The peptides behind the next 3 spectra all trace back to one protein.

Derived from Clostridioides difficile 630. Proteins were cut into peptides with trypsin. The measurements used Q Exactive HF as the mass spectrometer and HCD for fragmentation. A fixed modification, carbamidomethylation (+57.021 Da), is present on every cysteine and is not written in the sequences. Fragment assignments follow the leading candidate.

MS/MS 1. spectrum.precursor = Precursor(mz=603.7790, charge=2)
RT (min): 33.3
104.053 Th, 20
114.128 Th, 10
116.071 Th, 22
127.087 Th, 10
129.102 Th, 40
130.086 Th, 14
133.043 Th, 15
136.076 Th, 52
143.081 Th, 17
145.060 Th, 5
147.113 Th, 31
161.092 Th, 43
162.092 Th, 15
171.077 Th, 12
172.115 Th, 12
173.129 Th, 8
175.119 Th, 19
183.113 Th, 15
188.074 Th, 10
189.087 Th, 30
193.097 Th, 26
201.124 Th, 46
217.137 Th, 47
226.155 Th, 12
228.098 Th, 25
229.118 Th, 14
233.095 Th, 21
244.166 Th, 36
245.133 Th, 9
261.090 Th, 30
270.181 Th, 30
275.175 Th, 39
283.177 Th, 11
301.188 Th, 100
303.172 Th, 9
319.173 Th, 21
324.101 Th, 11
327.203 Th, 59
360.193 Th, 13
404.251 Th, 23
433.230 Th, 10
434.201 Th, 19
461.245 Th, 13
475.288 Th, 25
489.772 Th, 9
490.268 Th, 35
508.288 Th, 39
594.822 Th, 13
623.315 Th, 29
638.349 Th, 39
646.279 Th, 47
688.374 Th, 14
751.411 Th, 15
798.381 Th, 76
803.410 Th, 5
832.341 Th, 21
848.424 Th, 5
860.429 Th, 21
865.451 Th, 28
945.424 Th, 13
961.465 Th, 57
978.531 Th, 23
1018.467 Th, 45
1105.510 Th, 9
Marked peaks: 129.102 y1-H2O, 130.086 y1-NH3, 133.043 imm(C(cam)), 136.076 imm(Y), 147.113 y1, 161.092 a2, 171.077 b2-H2O, 189.087 b2, 228.098 b3-H2O, 404.251 y4, 475.288 y5, 638.349 y6, 798.381 y7, 1018.467 y9, 1105.510 y10
Candidates, best first:
  TSGYCYAGSIK - high, 99%

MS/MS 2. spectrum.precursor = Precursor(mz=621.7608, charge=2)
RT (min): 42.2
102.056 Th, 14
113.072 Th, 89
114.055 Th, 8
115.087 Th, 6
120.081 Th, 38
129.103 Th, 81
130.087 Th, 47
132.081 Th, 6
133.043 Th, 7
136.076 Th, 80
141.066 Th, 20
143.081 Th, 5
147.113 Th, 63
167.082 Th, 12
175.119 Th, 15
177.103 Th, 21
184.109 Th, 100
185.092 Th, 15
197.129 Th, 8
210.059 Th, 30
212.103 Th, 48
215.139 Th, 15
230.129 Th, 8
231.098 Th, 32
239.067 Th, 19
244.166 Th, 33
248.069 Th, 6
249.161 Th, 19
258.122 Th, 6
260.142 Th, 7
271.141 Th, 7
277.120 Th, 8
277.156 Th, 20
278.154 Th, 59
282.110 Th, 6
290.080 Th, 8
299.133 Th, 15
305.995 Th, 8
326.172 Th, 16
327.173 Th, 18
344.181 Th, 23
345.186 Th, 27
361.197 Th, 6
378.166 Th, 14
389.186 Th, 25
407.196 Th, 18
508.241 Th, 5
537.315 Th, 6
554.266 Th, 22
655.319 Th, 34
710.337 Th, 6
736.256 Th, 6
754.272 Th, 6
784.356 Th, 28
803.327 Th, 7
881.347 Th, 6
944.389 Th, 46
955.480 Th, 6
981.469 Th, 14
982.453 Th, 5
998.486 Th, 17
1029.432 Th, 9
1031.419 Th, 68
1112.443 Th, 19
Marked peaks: 102.056 imm(E), 113.072 a1, 120.081 imm(F), 129.103 y1-H2O, 130.087 y1-NH3, 133.043 imm(C(cam)), 141.066 b1, 147.113 y1, 184.109 a2, 212.103 b2, 231.098 internal ET, 248.069 internal SC, 260.142 y2-H2O, 271.141 a3, 277.120 internal FE, 278.154 y2, 282.110 b3-NH3, 290.080 internal CE, 299.133 b3, 378.166 internal ETF, 389.186 y3-H2O, 407.196 y3, 554.266 y4, 655.319 y5, 784.356 y6, 944.389 y7, 1031.419 y8
Candidates, best first:
  [+26.0157]-NASCETFEMK - fairly high, 90%

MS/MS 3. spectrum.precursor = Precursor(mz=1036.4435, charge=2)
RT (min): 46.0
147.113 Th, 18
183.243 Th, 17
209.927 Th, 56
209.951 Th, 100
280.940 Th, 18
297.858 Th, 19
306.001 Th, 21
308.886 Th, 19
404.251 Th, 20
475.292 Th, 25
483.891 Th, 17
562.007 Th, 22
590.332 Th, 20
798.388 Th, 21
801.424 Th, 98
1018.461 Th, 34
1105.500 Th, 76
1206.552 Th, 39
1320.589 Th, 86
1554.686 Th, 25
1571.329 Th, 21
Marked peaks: 147.113 y1, 404.251 y4, 475.292 y5, 798.388 y7, 1018.461 y9, 1105.500 y10, 1206.552 y11, 1320.589 y12, 1554.686 y14
Candidates, best first:
  AATNCAYNTSGYCYAGSIK - high, 99%

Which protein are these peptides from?
DUF1540 domain-containing protein (CD630_23750, Q185P6).

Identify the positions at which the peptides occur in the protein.
AATNCAYNTSGYCYAGSIK (9-27), TSGYCYAGSIK (17-27), NASCETFEMK (93-102).

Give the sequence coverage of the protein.
29 out of 102 residues (28%).